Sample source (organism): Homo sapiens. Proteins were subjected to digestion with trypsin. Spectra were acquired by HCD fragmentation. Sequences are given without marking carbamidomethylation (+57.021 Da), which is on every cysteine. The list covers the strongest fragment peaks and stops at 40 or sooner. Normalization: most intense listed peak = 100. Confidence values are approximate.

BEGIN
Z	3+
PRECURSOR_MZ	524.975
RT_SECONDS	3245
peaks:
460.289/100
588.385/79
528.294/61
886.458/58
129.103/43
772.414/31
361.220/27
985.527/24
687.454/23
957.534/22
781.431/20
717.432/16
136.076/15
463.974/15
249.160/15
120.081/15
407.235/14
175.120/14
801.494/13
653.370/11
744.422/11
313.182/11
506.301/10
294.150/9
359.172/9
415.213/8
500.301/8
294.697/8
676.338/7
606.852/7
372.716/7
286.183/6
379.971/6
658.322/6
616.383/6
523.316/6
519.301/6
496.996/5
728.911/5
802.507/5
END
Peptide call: [Gln->pyro-Glu]-QFRLPFNVKVSVR
Probability: 0.99
Modifications: cyclisation to pyroglutamate on the N-terminus
Theoretical neutral mass: 1571.8936 Da
Explained intensity: 71%
Bond coverage: 9 of 12
From protein: Protein THEMIS (THEMIS, Q8N1K5)
Residues: 452-464
Stretches of unproven order: Q1-R3, S11-V12
Identified fragments: Imm-F = 120.081, y1 = 175.120, y5-NH3^2 = 286.183, y5^2 = 294.697, b5^2 = 313.182, int PFN = 359.172, y3 = 361.220, b3 = 415.213, y4 = 460.289, a4 = 500.301, precursor-NH3^3 = 519.301, y9^2 = 523.316, b4 = 528.294, y5 = 588.385, b10^2 = 606.852, y6 = 687.454, a6 = 744.422, b6 = 772.414, y7 = 801.494, b7 = 886.458, a8 = 957.534, b8 = 985.527